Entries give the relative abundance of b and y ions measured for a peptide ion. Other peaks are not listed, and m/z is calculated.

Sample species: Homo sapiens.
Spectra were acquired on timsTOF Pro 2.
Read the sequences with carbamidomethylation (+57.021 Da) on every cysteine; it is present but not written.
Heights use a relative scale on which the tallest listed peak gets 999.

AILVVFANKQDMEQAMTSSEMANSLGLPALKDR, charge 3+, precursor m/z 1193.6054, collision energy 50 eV
> '397.281','536' b4
> '496.349','134' b5
> '643.418','122' b6
> '699.415','122' y6
> '801.419','999' y15(2+)
> '1069.636','158' y10
> '1183.679','280' y11
> '1199.678','122' b11
> '1248.082','548' y23(2+)
> '1385.757','341' y13

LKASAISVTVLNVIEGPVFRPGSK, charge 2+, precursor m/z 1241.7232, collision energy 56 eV
> '388.219','999' y4
> '471.293','230' b5
> '584.377','341' b6
> '671.409','384' b7
> '770.477','85' b8
> '944.531','213' y9
> '1073.574','188' y10
> '1186.658','299' y11
> '1197.720','213' b12
> '1296.789','85' b13
> '1512.853','85' y14

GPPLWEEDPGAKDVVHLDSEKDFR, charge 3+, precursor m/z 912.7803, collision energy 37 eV
> '322.187','752' y2
> '365.218','999' b4
> '551.298','258' b5
> '573.781','299' y9(2+)
> '672.849','659' y11(2+)
> '680.340','113' b6
> '781.384','103' y6
> '906.966','340' y16(2+)
> '920.965','103' b17(2+)
> '924.410','412' b8
> '1029.000','463' y18(2+)
> '1086.516','639' b20(2+)
> '1093.522','134' y19(2+)
> '1146.554','453' y9
> '1186.561','494' y20(2+)
> '1208.077','124' b22(2+)
> '1243.103','505' y21(2+)
> '1277.616','319' b12
> '1291.630','391' y22(2+)
> '1392.643','474' b13
> '1491.711','505' b14

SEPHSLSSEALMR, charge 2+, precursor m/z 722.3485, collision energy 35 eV
> '451.194','543' b4
> '490.281','630' y4
> '538.226','803' b5
> '651.310','630' b6
> '706.355','586' y6
> '793.387','912' y7
> '906.471','912' y8
> '993.503','999' y9
> '1130.562','739' y10
> '1227.615','803' y11

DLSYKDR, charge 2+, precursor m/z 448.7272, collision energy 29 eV
> '290.146','84' y2
> '316.150','19' b3
> '418.241','451' y3
> '581.304','687' y4
> '607.309','18' b5
> '668.336','999' y5

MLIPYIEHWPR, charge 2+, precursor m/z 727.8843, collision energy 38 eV
> '272.172','601' y2
> '458.251','305' y3
> '595.310','379' y4
> '724.353','564' y5
> '837.437','351' y6
> '997.518','92' b8
> '1097.553','999' y8
> '1210.637','222' y9

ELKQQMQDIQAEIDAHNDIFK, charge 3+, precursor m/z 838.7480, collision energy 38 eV
> '294.181','458' y2
> '422.719','358' y7(2+)
> '499.287','422' b4
> '501.240','458' b8(2+)
> '557.782','110' b9(2+)
> '627.346','431' b5
> '636.335','211' y5
> '636.815','358' y11(2+)
> '657.330','412' b11(2+)
> '700.844','385' y12(2+)
> '758.387','376' b6
> '773.394','202' y6
> '814.899','422' y14(2+)
> '844.431','999' y7
> '871.425','412' b15(2+)
> '959.458','486' y8
> '1114.556','504' b9
> '1201.585','266' y10
> '1400.680','266' y12

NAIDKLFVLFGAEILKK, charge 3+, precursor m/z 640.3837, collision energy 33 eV
> '379.742','763' y7(2+)
> '388.292','708' y3
> '453.276','416' y8(2+)
> '501.376','139' y4
> '581.337','999' b10(2+)
> '630.419','555' y5
> '655.377','736' b6
> '689.429','805' y12(2+)
> '701.456','527' y6
> '753.476','153' y13(2+)
> '758.477','916' y7
> '802.446','416' b7
> '867.532','638' y15(2+)
> '901.514','652' b8
> '905.545','916' y8
> '1014.598','680' b9
> '1018.630','513' y9
> '1117.698','874' y10

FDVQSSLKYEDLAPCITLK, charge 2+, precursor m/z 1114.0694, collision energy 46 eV
> '577.262','462' b5
> '731.412','185' y6
> '802.449','906' y7
> '915.533','999' y8
> '1322.666','555' y11
> '1496.727','185' b13

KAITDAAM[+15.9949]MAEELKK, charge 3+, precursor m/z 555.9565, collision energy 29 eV
> '336.190','676' b7(2+)
> '359.211','578' y6(2+)
> '388.292','617' y3
> '409.707','98' b8(2+)
> '510.746','401' b10(2+)
> '517.334','852' y4
> '529.298','970' b5
> '600.335','431' b6
> '639.789','245' b12(2+)
> '646.377','284' y5
> '671.372','999' b7
> '677.323','382' y12(2+)
> '717.414','490' y6
> '818.408','323' b8
> '848.455','470' y7
> '949.448','206' b9
> '995.490','245' y8
> '1149.528','98' b11
> '1252.591','245' y11